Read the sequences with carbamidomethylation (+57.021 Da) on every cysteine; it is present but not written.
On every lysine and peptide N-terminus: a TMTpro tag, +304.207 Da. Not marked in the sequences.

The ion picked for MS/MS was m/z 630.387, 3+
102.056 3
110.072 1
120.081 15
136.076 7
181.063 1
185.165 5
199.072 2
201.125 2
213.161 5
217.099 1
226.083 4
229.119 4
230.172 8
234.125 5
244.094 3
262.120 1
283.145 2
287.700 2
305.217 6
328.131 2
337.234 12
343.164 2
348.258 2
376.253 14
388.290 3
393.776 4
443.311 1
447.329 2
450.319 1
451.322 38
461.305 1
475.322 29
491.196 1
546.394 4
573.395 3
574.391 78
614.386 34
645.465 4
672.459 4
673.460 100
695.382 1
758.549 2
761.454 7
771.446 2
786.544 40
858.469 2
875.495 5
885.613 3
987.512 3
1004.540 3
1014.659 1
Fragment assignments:
451.322,y1 +K
614.386,y2 +Y
761.454,y3 +F
875.495,y4 +N
1004.540,y5 +E
376.253,b1 +A
475.322,b2 +V
574.391,b3 +V
673.460,b4 +V
786.544,b5 +L
885.613,b6 +V
1014.659,b7 +E
858.469,y4-NH3
987.512,y5-NH3
348.258,a1
447.329,a2
546.394,a3
645.465,a4
758.549,a5
185.165,internal-VL-CO
201.125,internal-VE-CO
213.161,internal-VL
226.083,internal-EN-H2O
229.119,internal-VE
234.125,internal-NF-CO
244.094,internal-EN
262.120,internal-NF
343.164,internal-VEN
102.056,E immonium
120.081,F immonium
136.076,Y immonium
305.217,whole tag
Assignment: AVVVLVENFYK (prob. 99%)
PTMs: only the fixed ones
Calculated monoisotopic mass: 1888.1319 Da
Matched intensity: 89%
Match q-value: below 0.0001
Protein match: Protein S100-A16 (S100a16, Q9D708)
Protein positions: 11-21
Order taken from the database: none

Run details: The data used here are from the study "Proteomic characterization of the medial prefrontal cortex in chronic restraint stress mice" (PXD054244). Species: Mus musculus. The sample: material: medial prefrontal cortex. The enzyme used for digestion was trypsin. Mass spectrometer used: Orbitrap Fusion Lumos.